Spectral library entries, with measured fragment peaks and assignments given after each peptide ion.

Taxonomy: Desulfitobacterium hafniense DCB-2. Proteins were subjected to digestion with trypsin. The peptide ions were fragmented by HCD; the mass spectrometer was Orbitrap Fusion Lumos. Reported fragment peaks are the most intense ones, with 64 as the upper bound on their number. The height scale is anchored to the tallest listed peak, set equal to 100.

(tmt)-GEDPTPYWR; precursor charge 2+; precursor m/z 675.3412
116.071: 2%
136.076: 2% <imm. Y>
158.093: 5% <y1-NH3>
159.092: 17% <imm. W>
175.120: 21% <y1>
178.254: 4%
181.098: 2% <int. PT-H2O>
188.160: 2%
199.109: 2% <int. PT>
229.109: 2%
230.171: 15% <tag ion>
233.129: 10% <int. PY-CO>
246.157: 2%
259.198: 2% <a1>
261.124: 7% <int. PY>
278.151: 2%
284.141: 2%
287.193: 4% <b1>
299.152: 4%
301.167: 2%
327.147: 6%
342.183: 3%
344.173: 14% <y2-NH3>
350.151: 2% <int. YW>
356.181: 2%
361.200: 4% <y2>
376.278: 3%
388.241: 7% <a2>
416.236: 11% <b2>
433.263: 3%
434.247: 2%
447.205: 4% <int. PYW>
459.226: 2% <int. PTPY>
459.279: 10%
464.231: 2%
507.237: 3% <y3-NH3>
513.253: 2% <b3-H2O>
531.264: 87% <b3>
561.285: 2%
604.290: 14% <y4-NH3>
621.317: 10% <y4>
628.317: 4% <b4>
653.327: 2%
685.338: 7%
701.370: 8% <a5>
705.338: 1% <y5-NH3>
711.354: 8% <b5-H2O>
722.365: 1% <y5>
729.365: 19% <b5>
758.365: 1%
775.391: 17%
801.407: 8% <y6-H2O>
802.393: 3% <y6-NH3>
819.418: 100% <y6>
934.445: 3% <y7>
961.486: 8% <a7>
989.481: 8% <b7>
1120.509: 3%
1174.519: 2%
1177.529: 2%
1191.546: 10%
1192.547: 12%
1194.556: 6%
1195.554: 6%
P(correct): 99%

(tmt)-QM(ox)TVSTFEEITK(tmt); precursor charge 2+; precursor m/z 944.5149
120.081: 4% <imm. F>
173.151: 5%
175.157: 4%
176.161: 9%
186.154: 4%
188.161: 11%
230.172: 100% <tag ion>
247.198: 8%
249.125: 3%
273.214: 10%
277.120: 4%
317.228: 3%
330.236: 58% <a1>
358.232: 50% <b1>
376.279: 38% <y1>
406.164: 4% <int. FEE>
413.274: 4%
432.281: 3%
441.270: 18% <b2-CH4SO>
477.327: 40% <y2>
488.307: 4%
498.292: 6% <y6++>
505.269: 6% <b2>
514.323: 8%
524.307: 4%
542.318: 25% <b3-CH4SO>
578.322: 3% <a3>
590.413: 19% <y3>
606.317: 7% <b3>
613.392: 9%
623.376: 3%
641.387: 17% <b4-CH4SO>
705.386: 4% <b4>
710.410: 3%
719.456: 12% <y4>
728.420: 11% <b5-CH4SO>
811.458: 4%
829.469: 7% <b6-CH4SO>
848.499: 7% <y5>
870.494: 9%
891.007: 6%
904.015: 5%
912.519: 3% <parent-CH4SO++>
913.020: 52%
937.508: 3%
976.538: 4% <b7-CH4SO>
977.542: 4% <b7-CH4SO M+1>
995.569: 7% <y6>
996.572: 9% <y6 M+1>
1096.618: 5% <y7>
1097.620: 7%
1105.582: 7% <b8-CH4SO>
1106.584: 8% <b8-CH4SO M+1>
1183.650: 7% <y8>
1184.653: 12%
1234.625: 7% <b9-CH4SO>
1235.628: 13%
1282.718: 7% <y9>
1283.721: 13%
1348.713: 5%
1384.770: 5%
1392.739: 3%
1467.804: 6%
1666.905: 6%
P(correct): 99%

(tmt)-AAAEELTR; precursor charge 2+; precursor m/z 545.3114
102.055: 6% <imm. E>
110.072: 2%
112.087: 3% <imm. R-NH3>
115.087: 4% <int. AA-CO>
116.071: 4%
143.082: 3% <int. AA>
144.078: 5%
158.093: 14% <y1-NH3>
175.120: 52% <y1>
176.161: 2%
186.154: 2%
188.161: 5%
197.129: 2% <int. LT-H2O>
201.088: 4% <int. AE>
210.088: 2%
214.120: 2%
215.140: 5% <int. LT>
216.135: 2%
230.171: 35% <tag ion>
238.083: 3%
241.083: 3% <int. EE-H2O>
241.131: 3%
259.094: 5% <int. EE>
259.141: 20% <y2-NH3>
272.126: 4% <int. AAE>
273.214: 13% <a1>
276.168: 7% <y2>
301.209: 19% <b1>
326.173: 2%
330.131: 5% <int. AEE>
344.252: 5% <a2>
372.226: 5% <y3-NH3>
372.247: 18% <b2>
389.253: 23% <y3>
401.169: 5% <int. AAEE>
415.289: 4% <a3>
443.284: 25% <b3>
458.256: 3%
500.286: 2% <y4-H2O>
518.296: 22% <y4>
523.299: 8%
536.307: 7% <parent-H2O++>
572.328: 55% <b4>
646.328: 3%
647.339: 4% <y5>
673.376: 22% <a5>
701.370: 100% <b5>
718.376: 10% <y6>
768.450: 2%
786.460: 6% <a6>
789.414: 25% <y7>
814.455: 29% <b6>
860.451: 23%
887.509: 2% <a7>
888.462: 2%
897.492: 3% <b7-H2O>
913.477: 2%
914.464: 10%
915.508: 3% <b7>
917.474: 7%
931.488: 61%
932.488: 75%
934.498: 36%
935.496: 44%
P(correct): 99%

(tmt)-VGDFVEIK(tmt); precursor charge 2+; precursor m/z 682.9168
120.081: 5% <imm. F>
173.150: 6%
175.157: 3%
176.160: 6%
178.254: 2%
186.154: 5%
188.160: 7%
188.167: 1%
218.151: 1%
219.149: 2% <int. FV-CO>
229.119: 2% <int. VE>
229.168: 2%
229.187: 2%
230.171: 100% <tag ion>
247.145: 2% <int. FV>
301.245: 27% <a1>
320.126: 6% <int. GDF>
329.240: 25% <b1>
373.189: 1%
376.189: 3% <int. FVE>
376.278: 43% <y1>
386.262: 9% <b2>
391.200: 2%
403.289: 3%
404.273: 3%
419.195: 4% <int. GDFV>
429.305: 6%
473.332: 7%
489.363: 35% <y2>
501.290: 98% <b3>
520.243: 2%
548.238: 4%
600.395: 4% <y3-H2O>
618.406: 30% <y3>
620.364: 8% <a4>
648.359: 33% <b4>
673.912: 5% <parent-H2O++>
717.475: 16% <y4>
719.433: 13% <a5>
747.428: 29% <b5>
832.482: 2%
848.476: 12% <a6>
864.544: 42% <y5>
876.471: 62% <b6>
878.467: 2%
879.466: 2%
881.473: 1%
961.561: 6% <y6-H2O>
979.571: 7% <y6>
989.556: 19% <b7>
1006.582: 1%
1007.567: 6%
1018.583: 2% <y7-H2O>
1036.593: 37% <y7>
1050.571: 2%
1135.662: 16%
1177.674: 1%
1188.691: 2%
1189.680: 6%
1192.688: 6%
1206.701: 38%
1207.699: 47%
1209.709: 34%
1210.707: 34%
P(correct): 99%

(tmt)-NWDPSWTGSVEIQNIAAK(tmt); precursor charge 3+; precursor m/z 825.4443
159.077: 2% <int. TG>
159.092: 32% <imm. W>
159.113: 4%
178.253: 10%
187.087: 2%
197.129: 6%
200.140: 4%
215.140: 4%
225.099: 4%
225.124: 4%
226.083: 5%
226.119: 4%
228.099: 9% <int. TGS-H2O>
229.119: 6% <int. VE>
230.171: 24% <tag ion>
242.151: 5% <int. IQ>
243.110: 7% <int. QN>
246.109: 3% <int. TGS>
299.173: 3% <int. NIA>
327.168: 3%
339.167: 4%
344.215: 11% <b1>
353.183: 2%
356.194: 6% <int. IQN>
373.173: 2% <int. GSVE>
376.277: 35% <y1>
447.315: 40% <y2>
499.242: 6%
502.299: 4% <a2>
517.349: 3%
518.352: 78% <y3>
528.337: 3%
530.295: 9% <b2>
558.771: 3%
578.277: 5%
621.792: 2%
631.437: 16% <y4>
644.320: 3%
645.322: 100% <b3>
728.453: 3% <y5-NH3>
742.375: 5% <b4>
745.480: 22% <y5>
801.412: 6% <a5>
811.396: 20% <b5-H2O>
829.407: 41% <b5>
856.513: 10% <y6-NH3>
873.538: 14% <y6>
884.506: 3%
969.469: 8%
986.623: 5% <y7>
987.488: 16% <a6>
997.476: 5% <b6-H2O>
1015.486: 24% <b6>
1098.523: 4% <b7-H2O>
1098.641: 2% <y8-NH3>
1115.665: 5% <y8>
1116.534: 10% <b7>
1173.556: 6% <b8>
1232.592: 5% <a9>
1242.576: 21% <b9-H2O>
1260.587: 12% <b9>
1341.645: 3% <b10-H2O>
1359.655: 5% <b10>
1488.698: 10% <b11>
P(correct): 99%